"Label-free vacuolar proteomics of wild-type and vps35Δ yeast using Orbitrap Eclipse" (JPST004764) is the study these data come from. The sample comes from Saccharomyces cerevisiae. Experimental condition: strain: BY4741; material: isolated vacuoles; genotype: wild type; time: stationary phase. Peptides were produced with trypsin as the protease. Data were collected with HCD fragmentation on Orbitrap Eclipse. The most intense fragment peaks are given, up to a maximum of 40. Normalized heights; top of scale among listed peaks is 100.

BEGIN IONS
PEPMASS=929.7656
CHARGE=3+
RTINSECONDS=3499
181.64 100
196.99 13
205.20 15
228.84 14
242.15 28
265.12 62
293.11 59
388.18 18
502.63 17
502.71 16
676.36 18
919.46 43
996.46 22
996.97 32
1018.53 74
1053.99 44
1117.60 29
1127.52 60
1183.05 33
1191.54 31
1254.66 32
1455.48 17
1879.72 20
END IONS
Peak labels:
ion	m/z
y6	676.36
y8 +GW	919.46
y9 +V	1018.53
y10 +V	1117.60
y11 +H	1254.66
y17++	996.46
y18++ +D	1053.99
y19++ +F	1127.52
y20++ +Q	1191.54
b2 +EY	293.11
y20-NH3++	1183.05
b3-H2O	388.18
a2	265.12
int LQ	242.15
y17++ isotope	996.97
Putative IDs:
1. EYLQFDSTEYEQHVVGWTGEITR [strong]
Modified residues: none; Formula: C125H179N31O42; From protein: Trehalose-phosphatase (TPS2, P31688); Taxon: Saccharomyces cerevisiae; Neutral mass: 2786.275 Da; Cleavage: one end was not made by the enzyme